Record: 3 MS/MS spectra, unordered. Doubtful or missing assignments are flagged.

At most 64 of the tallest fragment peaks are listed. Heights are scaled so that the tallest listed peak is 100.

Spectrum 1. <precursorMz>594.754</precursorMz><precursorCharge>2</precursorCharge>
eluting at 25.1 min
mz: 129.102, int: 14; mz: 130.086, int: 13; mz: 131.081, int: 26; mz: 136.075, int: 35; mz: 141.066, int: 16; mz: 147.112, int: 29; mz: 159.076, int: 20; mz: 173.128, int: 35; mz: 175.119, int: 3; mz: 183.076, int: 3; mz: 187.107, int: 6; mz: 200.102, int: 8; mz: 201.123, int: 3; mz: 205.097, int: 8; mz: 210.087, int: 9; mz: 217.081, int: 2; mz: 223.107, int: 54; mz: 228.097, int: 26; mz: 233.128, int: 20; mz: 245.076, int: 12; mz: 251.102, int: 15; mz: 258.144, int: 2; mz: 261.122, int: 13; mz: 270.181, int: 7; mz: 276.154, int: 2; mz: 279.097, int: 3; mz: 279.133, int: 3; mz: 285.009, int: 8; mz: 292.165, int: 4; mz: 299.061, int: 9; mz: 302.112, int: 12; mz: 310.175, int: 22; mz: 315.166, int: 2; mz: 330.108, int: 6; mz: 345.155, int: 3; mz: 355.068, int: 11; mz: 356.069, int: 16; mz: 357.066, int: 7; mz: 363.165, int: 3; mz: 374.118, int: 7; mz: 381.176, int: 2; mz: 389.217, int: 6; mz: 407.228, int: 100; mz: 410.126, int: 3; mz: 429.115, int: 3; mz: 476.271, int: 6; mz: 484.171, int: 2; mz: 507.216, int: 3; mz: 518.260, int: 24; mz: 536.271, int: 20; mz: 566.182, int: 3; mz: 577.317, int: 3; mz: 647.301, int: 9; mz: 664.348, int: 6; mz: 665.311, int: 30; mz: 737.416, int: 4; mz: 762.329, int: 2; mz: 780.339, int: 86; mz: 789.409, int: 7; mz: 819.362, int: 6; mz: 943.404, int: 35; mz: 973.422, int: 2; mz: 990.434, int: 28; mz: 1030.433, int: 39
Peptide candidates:
1. GTSYDEEPYK (prob. 99%)
Annotation:
mz: 129.102, int: 14 <y1-H2O>; mz: 130.086, int: 13 <y1-NH3>; mz: 131.081, int: 26 <a2>; mz: 136.075, int: 35 <imm(Y)>; mz: 141.066, int: 16 <b2-H2O>; mz: 147.112, int: 29 <y1>; mz: 159.076, int: 20 <b2>; mz: 173.128, int: 35 <n/a>; mz: 175.119, int: 3 <n/a>; mz: 183.076, int: 3 <n/a>; mz: 187.107, int: 6 <n/a>; mz: 200.102, int: 8 <n/a>; mz: 201.123, int: 3 <n/a>; mz: 205.097, int: 8 <n/a>; mz: 210.087, int: 9 <n/a>; mz: 217.081, int: 2 <int. DE-CO>; mz: 223.107, int: 54 <int. SY-CO>; mz: 228.097, int: 26 <b3-H2O>; mz: 233.128, int: 20 <int. PY-CO>; mz: 245.076, int: 12 <int. DE>; mz: 251.102, int: 15 <int. SY>; mz: 258.144, int: 2 <n/a>; mz: 261.122, int: 13 <int. PY>; mz: 270.181, int: 7 <n/a>; mz: 276.154, int: 2 <n/a>; mz: 279.097, int: 3 <int. YD>; mz: 279.133, int: 3 <n/a>; mz: 285.009, int: 8 <n/a>; mz: 292.165, int: 4 <y2-H2O>; mz: 299.061, int: 9 <n/a>; mz: 302.112, int: 12 <n/a>; mz: 310.175, int: 22 <y2>; mz: 315.166, int: 2 <n/a>; mz: 330.108, int: 6 <n/a>; mz: 345.155, int: 3 <n/a>; mz: 355.068, int: 11 <n/a>; mz: 356.069, int: 16 <n/a>; mz: 357.066, int: 7 <n/a>; mz: 363.165, int: 3 <n/a>; mz: 374.118, int: 7 <int. DEE>; mz: 381.176, int: 2 <n/a>; mz: 389.217, int: 6 <y3-H2O>; mz: 407.228, int: 100 <y3>; mz: 410.126, int: 3 <n/a>; mz: 429.115, int: 3 <n/a>; mz: 476.271, int: 6 <n/a>; mz: 484.171, int: 2 <n/a>; mz: 507.216, int: 3 <n/a>; mz: 518.260, int: 24 <y4-H2O>; mz: 536.271, int: 20 <y4>; mz: 566.182, int: 3 <n/a>; mz: 577.317, int: 3 <n/a>; mz: 647.301, int: 9 <y5-H2O>; mz: 664.348, int: 6 <n/a>; mz: 665.311, int: 30 <y5>; mz: 737.416, int: 4 <n/a>; mz: 762.329, int: 2 <y6-H2O>; mz: 780.339, int: 86 <y6>; mz: 789.409, int: 7 <n/a>; mz: 819.362, int: 6 <n/a>; mz: 943.404, int: 35 <y7>; mz: 973.422, int: 2 <n/a>; mz: 990.434, int: 28 <n/a>; mz: 1030.433, int: 39 <y8>

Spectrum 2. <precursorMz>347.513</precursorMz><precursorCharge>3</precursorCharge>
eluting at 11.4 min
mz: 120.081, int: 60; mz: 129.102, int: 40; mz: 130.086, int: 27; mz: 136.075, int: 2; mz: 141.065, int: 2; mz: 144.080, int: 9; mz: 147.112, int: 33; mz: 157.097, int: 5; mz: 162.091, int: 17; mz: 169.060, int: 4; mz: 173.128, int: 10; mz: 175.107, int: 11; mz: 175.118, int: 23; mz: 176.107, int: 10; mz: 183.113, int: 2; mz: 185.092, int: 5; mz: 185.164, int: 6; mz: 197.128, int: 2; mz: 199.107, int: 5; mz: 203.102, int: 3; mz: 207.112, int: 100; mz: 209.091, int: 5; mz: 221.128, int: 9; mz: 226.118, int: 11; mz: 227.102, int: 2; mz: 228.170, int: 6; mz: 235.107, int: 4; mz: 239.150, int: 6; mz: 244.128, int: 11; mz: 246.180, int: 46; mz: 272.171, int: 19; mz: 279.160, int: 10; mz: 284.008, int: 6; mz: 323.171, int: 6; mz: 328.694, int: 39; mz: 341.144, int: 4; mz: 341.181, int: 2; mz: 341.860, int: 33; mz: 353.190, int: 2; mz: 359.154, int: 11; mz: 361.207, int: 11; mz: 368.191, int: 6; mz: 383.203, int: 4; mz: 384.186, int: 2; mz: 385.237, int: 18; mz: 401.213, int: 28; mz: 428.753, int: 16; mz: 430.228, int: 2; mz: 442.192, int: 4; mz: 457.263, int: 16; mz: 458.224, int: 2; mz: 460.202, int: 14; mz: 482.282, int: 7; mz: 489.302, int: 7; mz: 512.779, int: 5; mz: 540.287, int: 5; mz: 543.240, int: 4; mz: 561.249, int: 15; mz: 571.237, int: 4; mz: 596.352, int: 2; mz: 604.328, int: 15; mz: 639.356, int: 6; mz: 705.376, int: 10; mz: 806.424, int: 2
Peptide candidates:
1. SFTTDKDVK (prob. 99%)
Annotation:
mz: 120.081, int: 60 <imm(F)>; mz: 129.102, int: 40 <y1-H2O>; mz: 130.086, int: 27 <y1-NH3>; mz: 136.075, int: 2 <n/a>; mz: 141.065, int: 2 <n/a>; mz: 144.080, int: 9 <n/a>; mz: 147.112, int: 33 <y1>; mz: 157.097, int: 5 <n/a>; mz: 162.091, int: 17 <n/a>; mz: 169.060, int: 4 <n/a>; mz: 173.128, int: 10 <n/a>; mz: 175.107, int: 11 <n/a>; mz: 175.118, int: 23 <n/a>; mz: 176.107, int: 10 <n/a>; mz: 183.113, int: 2 <n/a>; mz: 185.092, int: 5 <n/a>; mz: 185.164, int: 6 <n/a>; mz: 197.128, int: 2 <n/a>; mz: 199.107, int: 5 <n/a>; mz: 203.102, int: 3 <n/a>; mz: 207.112, int: 100 <a2>; mz: 209.091, int: 5 <n/a>; mz: 221.128, int: 9 <n/a>; mz: 226.118, int: 11 <n/a>; mz: 227.102, int: 2 <n/a>; mz: 228.170, int: 6 <y2-H2O>; mz: 235.107, int: 4 <b2>; mz: 239.150, int: 6 <n/a>; mz: 244.128, int: 11 <n/a>; mz: 246.180, int: 46 <y2>; mz: 272.171, int: 19 <n/a>; mz: 279.160, int: 10 <n/a>; mz: 284.008, int: 6 <n/a>; mz: 323.171, int: 6 <n/a>; mz: 328.694, int: 39 <n/a>; mz: 341.144, int: 4 <n/a>; mz: 341.181, int: 2 <n/a>; mz: 341.860, int: 33 <n/a>; mz: 353.190, int: 2 <y6 2+>; mz: 359.154, int: 11 <int. DKD>; mz: 361.207, int: 11 <y3>; mz: 368.191, int: 6 <n/a>; mz: 383.203, int: 4 <n/a>; mz: 384.186, int: 2 <n/a>; mz: 385.237, int: 18 <n/a>; mz: 401.213, int: 28 <n/a>; mz: 428.753, int: 16 <n/a>; mz: 430.228, int: 2 <n/a>; mz: 442.192, int: 4 <n/a>; mz: 457.263, int: 16 <n/a>; mz: 458.224, int: 2 <int. DKDV>; mz: 460.202, int: 14 <int. TDKD>; mz: 482.282, int: 7 <n/a>; mz: 489.302, int: 7 <y4>; mz: 512.779, int: 5 <n/a>; mz: 540.287, int: 5 <n/a>; mz: 543.240, int: 4 <n/a>; mz: 561.249, int: 15 <n/a>; mz: 571.237, int: 4 <n/a>; mz: 596.352, int: 2 <n/a>; mz: 604.328, int: 15 <y5>; mz: 639.356, int: 6 <n/a>; mz: 705.376, int: 10 <y6>; mz: 806.424, int: 2 <y7>

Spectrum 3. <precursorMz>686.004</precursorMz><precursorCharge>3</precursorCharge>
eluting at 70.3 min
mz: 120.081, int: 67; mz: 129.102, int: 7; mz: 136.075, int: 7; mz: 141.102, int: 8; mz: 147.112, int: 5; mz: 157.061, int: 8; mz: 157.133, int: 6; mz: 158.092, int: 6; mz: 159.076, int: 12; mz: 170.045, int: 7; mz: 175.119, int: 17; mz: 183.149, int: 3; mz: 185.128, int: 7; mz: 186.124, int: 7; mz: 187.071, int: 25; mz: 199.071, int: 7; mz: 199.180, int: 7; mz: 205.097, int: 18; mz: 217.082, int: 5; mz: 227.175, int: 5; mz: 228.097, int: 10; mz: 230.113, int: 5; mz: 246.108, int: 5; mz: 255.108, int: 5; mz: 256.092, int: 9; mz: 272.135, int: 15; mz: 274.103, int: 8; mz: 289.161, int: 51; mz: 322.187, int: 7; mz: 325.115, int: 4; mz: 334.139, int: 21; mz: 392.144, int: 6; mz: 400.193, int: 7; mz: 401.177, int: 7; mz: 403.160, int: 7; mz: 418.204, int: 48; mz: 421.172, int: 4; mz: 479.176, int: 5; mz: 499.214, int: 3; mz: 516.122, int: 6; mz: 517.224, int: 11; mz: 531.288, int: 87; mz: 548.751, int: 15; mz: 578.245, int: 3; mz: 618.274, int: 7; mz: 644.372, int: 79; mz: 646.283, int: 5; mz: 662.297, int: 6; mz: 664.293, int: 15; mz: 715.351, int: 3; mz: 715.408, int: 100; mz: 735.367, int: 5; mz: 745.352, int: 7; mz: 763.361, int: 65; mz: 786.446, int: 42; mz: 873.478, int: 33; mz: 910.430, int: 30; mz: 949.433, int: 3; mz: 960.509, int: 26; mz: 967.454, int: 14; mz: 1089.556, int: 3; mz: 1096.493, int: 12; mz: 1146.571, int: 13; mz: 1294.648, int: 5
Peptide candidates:
1. (cam)-KSEDFVFGESSAALLENR (prob. 60%)
2. K(cam)SEDFVFGESSAALLENR (prob. 20%)
Annotation (best match):
mz: 120.081, int: 67 <imm(F)>; mz: 129.102, int: 7 <n/a>; mz: 136.075, int: 7 <n/a>; mz: 141.102, int: 8 <n/a>; mz: 147.112, int: 5 <n/a>; mz: 157.061, int: 8 <n/a>; mz: 157.133, int: 6 <int. AL-CO>; mz: 158.092, int: 6 <y1-NH3>; mz: 159.076, int: 12 <int. SA>; mz: 170.045, int: 7 <n/a>; mz: 175.119, int: 17 <y1>; mz: 183.149, int: 3 <n/a>; mz: 185.128, int: 7 <int. AL>; mz: 186.124, int: 7 <b1>; mz: 187.071, int: 25 <int. GE>; mz: 199.071, int: 7 <int. SE-H2O>; mz: 199.180, int: 7 <int. LL-CO>; mz: 205.097, int: 18 <int. FG>; mz: 217.082, int: 5 <int. SE>; mz: 227.175, int: 5 <int. LL>; mz: 228.097, int: 10 <int. SSA-H2O>; mz: 230.113, int: 5 <int. SAA>; mz: 246.108, int: 5 <int. SSA>; mz: 255.108, int: 5 <n/a>; mz: 256.092, int: 9 <int. GES-H2O>; mz: 272.135, int: 15 <y2-NH3>; mz: 274.103, int: 8 <int. GES>; mz: 289.161, int: 51 <y2>; mz: 322.187, int: 7 <n/a>; mz: 325.115, int: 4 <n/a>; mz: 334.139, int: 21 <int. FGE>; mz: 392.144, int: 6 <int. EDF>; mz: 400.193, int: 7 <y3-H2O>; mz: 401.177, int: 7 <y3-NH3>; mz: 403.160, int: 7 <n/a>; mz: 418.204, int: 48 <y3>; mz: 421.172, int: 4 <int. FGES>; mz: 479.176, int: 5 <int. SEDF>; mz: 499.214, int: 3 <b4-H2O>; mz: 516.122, int: 6 <n/a>; mz: 517.224, int: 11 <b4>; mz: 531.288, int: 87 <y4>; mz: 548.751, int: 15 <b9 2+>; mz: 578.245, int: 3 <n/a>; mz: 618.274, int: 7 <n/a>; mz: 644.372, int: 79 <y5>; mz: 646.283, int: 5 <b5-H2O>; mz: 662.297, int: 6 <b12-H2O 2+>; mz: 664.293, int: 15 <b5>; mz: 715.351, int: 3 <n/a>; mz: 715.408, int: 100 <y6>; mz: 735.367, int: 5 <a6>; mz: 745.352, int: 7 <b6-H2O>; mz: 763.361, int: 65 <b6>; mz: 786.446, int: 42 <y7>; mz: 873.478, int: 33 <y8>; mz: 910.430, int: 30 <b7>; mz: 949.433, int: 3 <b8-H2O>; mz: 960.509, int: 26 <y9>; mz: 967.454, int: 14 <b8>; mz: 1089.556, int: 3 <y10>; mz: 1096.493, int: 12 <b9>; mz: 1146.571, int: 13 <y11>; mz: 1294.648, int: 5 <n/a>

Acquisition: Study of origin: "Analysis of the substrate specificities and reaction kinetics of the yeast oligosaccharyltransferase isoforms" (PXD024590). Species: Saccharomyces cerevisiae. Immunopurified OST complexes (Ost4-1D4 tag) digested by FASP with trypsin; for site occupancy, peptides deglycosylated with EndoH; C18 ZipTip desalting; nanoLC C18 on Q Exactive, HCD data-dependent MS/MS (400–2000 m/z for occupancy, 800–2000 m/z for glycoprofiling). Sample conditions: strain: BY4742 derivative; material: purified oligosaccharyltransferase complex; genotype: OST3 complex only (ost6 deletion, OST3 overexpression, OST4-1D4 tag); extract: tryptic peptides, EndoH deglycosylated. Enzyme: trypsin. Note that the data were acquired on Q Exactive with HCD fragmentation.